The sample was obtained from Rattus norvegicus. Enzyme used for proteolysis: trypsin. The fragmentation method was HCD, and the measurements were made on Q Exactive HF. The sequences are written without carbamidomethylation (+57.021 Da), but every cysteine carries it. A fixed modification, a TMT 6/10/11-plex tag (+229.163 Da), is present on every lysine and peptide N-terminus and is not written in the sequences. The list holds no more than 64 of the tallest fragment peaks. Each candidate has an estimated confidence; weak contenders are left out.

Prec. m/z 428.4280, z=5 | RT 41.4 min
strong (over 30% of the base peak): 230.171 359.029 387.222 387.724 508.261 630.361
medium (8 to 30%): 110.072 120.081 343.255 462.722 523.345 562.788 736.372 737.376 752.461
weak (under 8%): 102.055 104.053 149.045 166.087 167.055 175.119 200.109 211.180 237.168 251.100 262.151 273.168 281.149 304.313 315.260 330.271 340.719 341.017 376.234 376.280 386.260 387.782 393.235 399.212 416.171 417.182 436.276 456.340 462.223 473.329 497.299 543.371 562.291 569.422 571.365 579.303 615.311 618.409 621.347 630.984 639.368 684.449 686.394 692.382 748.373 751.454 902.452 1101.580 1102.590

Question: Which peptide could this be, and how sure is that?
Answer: LLSHALEHMETTFHSR, 99%

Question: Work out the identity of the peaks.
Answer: 102.06 [immonium E], 104.05 [immonium M], 110.07 [immonium H], 120.08 [immonium F], 175.12 [y1], 200.11 [y3^2], 230.17 [tag ion], 262.15 [y2], 315.26 [a1], 340.72 [b4^2], 343.26 [b1], 376.23 [b5^2], 399.21 [y3], 456.34 [b2], 497.30 [b7^2], 543.37 [b3], 748.37 [y6]

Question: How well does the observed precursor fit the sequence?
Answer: Error in ppm: +4.4 (calculated m/z 428.4261).

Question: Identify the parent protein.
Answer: UDP-glucose glycoprotein glucosyltransferase 2 (ENSRNOG00000063112, A0A8I6AAP2), residues 763 to 778 (shared; other genes: 1).